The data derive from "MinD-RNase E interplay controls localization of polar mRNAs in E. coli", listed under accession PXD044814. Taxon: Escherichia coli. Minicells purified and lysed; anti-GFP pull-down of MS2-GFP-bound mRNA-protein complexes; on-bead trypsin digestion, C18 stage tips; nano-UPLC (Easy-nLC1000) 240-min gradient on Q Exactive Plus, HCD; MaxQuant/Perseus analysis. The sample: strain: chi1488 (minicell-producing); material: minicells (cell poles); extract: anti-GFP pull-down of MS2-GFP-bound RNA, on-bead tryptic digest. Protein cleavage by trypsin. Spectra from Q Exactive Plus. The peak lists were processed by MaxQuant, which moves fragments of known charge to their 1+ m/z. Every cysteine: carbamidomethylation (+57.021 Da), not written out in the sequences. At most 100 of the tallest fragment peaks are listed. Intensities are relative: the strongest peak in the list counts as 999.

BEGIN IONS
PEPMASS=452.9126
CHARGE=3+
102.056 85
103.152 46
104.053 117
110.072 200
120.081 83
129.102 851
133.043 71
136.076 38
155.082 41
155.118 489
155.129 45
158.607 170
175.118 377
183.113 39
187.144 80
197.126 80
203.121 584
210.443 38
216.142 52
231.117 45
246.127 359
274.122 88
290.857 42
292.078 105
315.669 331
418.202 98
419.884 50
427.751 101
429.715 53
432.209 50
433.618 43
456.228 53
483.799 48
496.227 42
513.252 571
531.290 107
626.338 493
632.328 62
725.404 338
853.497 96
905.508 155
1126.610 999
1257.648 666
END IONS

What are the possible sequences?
{"VMCIKVLGGSHR": 0.99}

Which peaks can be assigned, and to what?
ion	m/z
imm. M	104.053
imm. H	110.072
imm. C(cam)	133.043
y1	175.118
a2	203.121
b2	231.117
internal CI-CO	246.127
internal CI	274.122
internal MC	292.078
y4	456.228
y9^2	483.799
y5-NH3	496.227
y5	513.252
y6	626.338
b5	632.328
y7	725.404
y8	853.497
y10	1126.610
y11	1257.648